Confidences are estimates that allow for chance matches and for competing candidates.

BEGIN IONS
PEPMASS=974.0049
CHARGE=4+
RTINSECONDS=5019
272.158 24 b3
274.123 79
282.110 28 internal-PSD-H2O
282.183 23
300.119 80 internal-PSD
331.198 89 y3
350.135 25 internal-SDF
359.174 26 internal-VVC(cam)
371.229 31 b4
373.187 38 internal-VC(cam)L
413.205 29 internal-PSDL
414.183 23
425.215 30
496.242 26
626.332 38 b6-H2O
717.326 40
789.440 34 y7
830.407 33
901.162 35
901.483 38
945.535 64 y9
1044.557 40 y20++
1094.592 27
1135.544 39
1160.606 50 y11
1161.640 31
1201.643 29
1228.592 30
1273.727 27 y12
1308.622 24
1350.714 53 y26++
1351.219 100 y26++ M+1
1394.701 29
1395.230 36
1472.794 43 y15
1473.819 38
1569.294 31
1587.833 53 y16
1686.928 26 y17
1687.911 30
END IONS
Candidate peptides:
1) ATVVC(cam)LISDFSPSDLTVSWKVN(deam)GAAISQGVQTTKPSK (90%)
Monoisotopic mass: 3891.9928 Da
Precursor error: -0.6 ppm
Backbone bonds with an ion: 12 of 36
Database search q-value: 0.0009
From protein: Immmunoglobulin lambda light chain variable region (IGL, A0A0A1E6L5)
Neutral mass: 3891.990 Da

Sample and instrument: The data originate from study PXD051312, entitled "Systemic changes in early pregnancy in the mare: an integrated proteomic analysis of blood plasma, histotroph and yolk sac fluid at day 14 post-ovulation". The origin of the sample is Equus caballus. The digest was prepared with trypsin. Fragmentation = HCD.